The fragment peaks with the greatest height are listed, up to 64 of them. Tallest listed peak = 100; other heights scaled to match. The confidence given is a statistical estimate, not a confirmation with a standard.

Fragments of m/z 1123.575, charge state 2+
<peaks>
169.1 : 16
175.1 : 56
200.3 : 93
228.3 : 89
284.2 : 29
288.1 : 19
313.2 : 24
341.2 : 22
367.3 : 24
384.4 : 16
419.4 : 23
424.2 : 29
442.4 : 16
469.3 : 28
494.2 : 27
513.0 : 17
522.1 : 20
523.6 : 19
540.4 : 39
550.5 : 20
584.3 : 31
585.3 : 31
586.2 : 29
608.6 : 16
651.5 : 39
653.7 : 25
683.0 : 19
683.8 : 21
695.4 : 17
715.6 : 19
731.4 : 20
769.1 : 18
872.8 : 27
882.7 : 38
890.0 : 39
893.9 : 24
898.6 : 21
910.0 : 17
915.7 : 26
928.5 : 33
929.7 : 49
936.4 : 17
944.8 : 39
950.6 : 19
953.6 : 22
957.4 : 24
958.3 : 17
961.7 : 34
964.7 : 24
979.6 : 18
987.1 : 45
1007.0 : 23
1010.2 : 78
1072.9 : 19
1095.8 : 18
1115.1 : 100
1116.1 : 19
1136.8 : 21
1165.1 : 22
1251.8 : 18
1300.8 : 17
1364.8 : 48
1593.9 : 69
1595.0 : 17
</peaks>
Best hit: NIIQALNDLDWGNKTMMIR
P(correct): 99%
PTMs: none
Elemental formula: C97H160N28O29S2
Matched intensity: 42%
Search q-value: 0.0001
Protein: CoA ester lyase (mclA, P71503)
Neutral mass: 2245.135 Da
Stretches of unproven order: N1-I2, N7-D8, G12-K14
Annotated peaks:
  200.3 a2
  228.3 b2
  1010.2 y17++
  1593.9 y13
  175.1 y1
  1364.8 y11
  540.4 b5
  651.5 y5
  882.7 b8
  469.3 b4
  313.2 a3
  419.4 y3
  341.2 b3
  953.6 y16++
  1136.8 y9
  550.5 y4
  950.6 y8
  288.1 y2
  683.0 y11++
  1251.8 y10
  1595.0 y13 isotope

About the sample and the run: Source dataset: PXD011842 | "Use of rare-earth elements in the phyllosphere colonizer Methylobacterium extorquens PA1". The biological material was derived from Methylorubrum extorquens PA1. Sample conditions: strain: PA1; material: bacterial cells. The protein sample was treated with trypsin for digestion. The instrument was Orbitrap Fusion, and the fragmentation method was HCD. The fragment scans are low resolution (about ±0.5 m/z).